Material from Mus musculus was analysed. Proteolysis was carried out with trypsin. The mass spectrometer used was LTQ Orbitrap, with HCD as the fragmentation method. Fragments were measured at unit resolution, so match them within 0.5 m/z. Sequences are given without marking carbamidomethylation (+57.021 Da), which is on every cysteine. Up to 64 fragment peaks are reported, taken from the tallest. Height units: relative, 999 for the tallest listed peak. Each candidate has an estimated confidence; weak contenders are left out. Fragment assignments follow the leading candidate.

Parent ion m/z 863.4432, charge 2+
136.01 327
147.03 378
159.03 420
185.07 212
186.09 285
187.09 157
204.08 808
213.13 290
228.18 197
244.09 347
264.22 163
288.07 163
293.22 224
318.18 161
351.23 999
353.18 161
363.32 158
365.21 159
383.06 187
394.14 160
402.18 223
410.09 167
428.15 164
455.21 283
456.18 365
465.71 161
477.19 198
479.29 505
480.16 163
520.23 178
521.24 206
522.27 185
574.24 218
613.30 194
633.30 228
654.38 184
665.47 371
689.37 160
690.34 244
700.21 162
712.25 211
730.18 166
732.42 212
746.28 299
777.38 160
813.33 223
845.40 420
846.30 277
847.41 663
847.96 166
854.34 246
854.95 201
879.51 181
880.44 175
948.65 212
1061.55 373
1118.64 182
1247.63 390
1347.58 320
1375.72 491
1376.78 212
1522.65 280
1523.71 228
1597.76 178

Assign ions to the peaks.
immonium Y 136.01, y1 147.03, y2-H2O 186.09, y2 204.08, b2 228.18, y3 351.23, a3 363.32, y5 479.29, y5 iso1 480.16, b4 520.23, b5 633.30, y7 665.47, b6 732.42, b7 847.41, precursor-H2O^2 854.34, y9 879.51, b9 1061.55, b10 1118.64, b11 1247.63, b13 1375.72, b13 iso1 1376.78, b14 1522.65, b14 iso1 1523.71

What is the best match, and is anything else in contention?
1. ARYEIVDTLGEGAFGK 0.99